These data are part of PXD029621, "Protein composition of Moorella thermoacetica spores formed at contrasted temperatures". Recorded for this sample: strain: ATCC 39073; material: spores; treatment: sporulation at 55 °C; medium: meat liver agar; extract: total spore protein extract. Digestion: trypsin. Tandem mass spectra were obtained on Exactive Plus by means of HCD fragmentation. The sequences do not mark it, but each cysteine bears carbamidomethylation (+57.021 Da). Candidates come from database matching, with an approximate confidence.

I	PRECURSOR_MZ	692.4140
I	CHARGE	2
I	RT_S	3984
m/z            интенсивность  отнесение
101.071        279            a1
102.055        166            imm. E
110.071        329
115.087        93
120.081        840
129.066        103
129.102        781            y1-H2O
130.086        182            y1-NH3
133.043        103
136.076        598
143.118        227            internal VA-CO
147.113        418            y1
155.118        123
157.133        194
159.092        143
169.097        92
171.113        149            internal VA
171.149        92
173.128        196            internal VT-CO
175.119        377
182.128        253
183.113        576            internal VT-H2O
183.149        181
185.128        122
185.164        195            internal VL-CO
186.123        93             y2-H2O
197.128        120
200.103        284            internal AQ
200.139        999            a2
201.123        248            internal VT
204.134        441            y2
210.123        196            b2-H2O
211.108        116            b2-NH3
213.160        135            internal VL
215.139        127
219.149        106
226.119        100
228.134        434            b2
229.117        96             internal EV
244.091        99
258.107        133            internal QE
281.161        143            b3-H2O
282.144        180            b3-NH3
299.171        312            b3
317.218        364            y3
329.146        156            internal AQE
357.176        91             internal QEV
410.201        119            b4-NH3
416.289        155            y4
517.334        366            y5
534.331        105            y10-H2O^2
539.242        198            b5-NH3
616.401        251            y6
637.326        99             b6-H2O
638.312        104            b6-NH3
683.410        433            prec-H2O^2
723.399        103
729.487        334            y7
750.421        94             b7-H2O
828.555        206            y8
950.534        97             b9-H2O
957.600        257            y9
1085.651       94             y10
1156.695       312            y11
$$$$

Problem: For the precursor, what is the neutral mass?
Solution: 1382.813 Da [(m/z − 1.00728) × 2].

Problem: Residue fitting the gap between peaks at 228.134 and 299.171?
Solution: The residue mass of alanine (A) is 71.037, which matches the gap of 71.037.

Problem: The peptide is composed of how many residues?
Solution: The peptide has 13 residues.

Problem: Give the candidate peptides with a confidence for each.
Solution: QVAQEVLVTVLGK
ID confidence: confident
Other contenders: none found

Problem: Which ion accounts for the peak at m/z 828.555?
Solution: The peak at m/z 828.555 is the ion y8, which here means the last 8 residues (VLVTVLGK), charge 1+.